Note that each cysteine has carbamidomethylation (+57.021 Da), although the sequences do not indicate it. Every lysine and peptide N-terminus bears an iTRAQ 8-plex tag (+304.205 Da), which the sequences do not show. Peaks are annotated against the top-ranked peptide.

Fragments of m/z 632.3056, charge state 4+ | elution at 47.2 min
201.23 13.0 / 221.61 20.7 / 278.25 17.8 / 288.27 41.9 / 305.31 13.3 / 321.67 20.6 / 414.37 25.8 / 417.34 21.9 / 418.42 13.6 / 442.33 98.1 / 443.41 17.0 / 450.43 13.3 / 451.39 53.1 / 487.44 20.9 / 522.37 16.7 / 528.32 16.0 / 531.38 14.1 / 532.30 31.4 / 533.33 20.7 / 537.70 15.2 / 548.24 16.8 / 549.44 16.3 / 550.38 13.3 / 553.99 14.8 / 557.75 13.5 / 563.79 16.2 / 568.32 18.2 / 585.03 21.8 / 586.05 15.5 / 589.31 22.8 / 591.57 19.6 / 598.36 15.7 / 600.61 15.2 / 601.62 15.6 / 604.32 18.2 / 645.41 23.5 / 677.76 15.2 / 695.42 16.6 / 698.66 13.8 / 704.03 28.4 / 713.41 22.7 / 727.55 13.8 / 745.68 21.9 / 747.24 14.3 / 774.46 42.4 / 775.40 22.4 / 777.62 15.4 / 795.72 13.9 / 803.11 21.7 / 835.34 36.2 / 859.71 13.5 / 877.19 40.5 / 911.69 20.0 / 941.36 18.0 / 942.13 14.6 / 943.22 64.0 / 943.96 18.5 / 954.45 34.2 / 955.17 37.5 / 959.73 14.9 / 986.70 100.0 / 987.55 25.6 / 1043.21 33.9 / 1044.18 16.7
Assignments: 288.27 -> y2 | 417.34 -> y3 | 532.30 -> y4 | 645.41 -> y5 | 774.46 -> y6 | 777.62 -> y12++ | 835.34 -> y13++ | 943.22 -> y15++ | 986.70 -> y16++ | 1043.21 -> y17++ | 442.33 -> b1 | 278.25 -> b2++ | 487.44 -> b6++ | 877.19 -> b12++ | 414.37 -> a1 | 443.41 -> b1 iso1 | 775.40 -> y6 iso1
Leading candidate: HLSSEDM(ox)FRDVDELDEIR (confidence 99%)
Chemical formula: C99[13C]7H168N29[15N]O39S; Explained intensity: 43%; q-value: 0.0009; Protein match: WW domain binding protein 5 (Predicted), isoform CRA_a (Tceal9, A0A8I5ZNB4); Position in protein: 64-81; Precursor neutral mass: 2525.193 Da; Order taken from the database: S4-E5, M7-D12, I17-R18

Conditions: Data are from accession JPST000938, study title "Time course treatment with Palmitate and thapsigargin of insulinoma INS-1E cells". The sample was sourced from Rattus rattus. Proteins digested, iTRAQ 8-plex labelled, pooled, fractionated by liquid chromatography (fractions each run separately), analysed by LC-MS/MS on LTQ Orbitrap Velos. The sample: material: INS-1E insulinoma cells; strain: INS-1E. Proteins were digested with trypsin. Instrument: LTQ Orbitrap Velos, CID. Fragment m/z values are accurate only to about 0.5.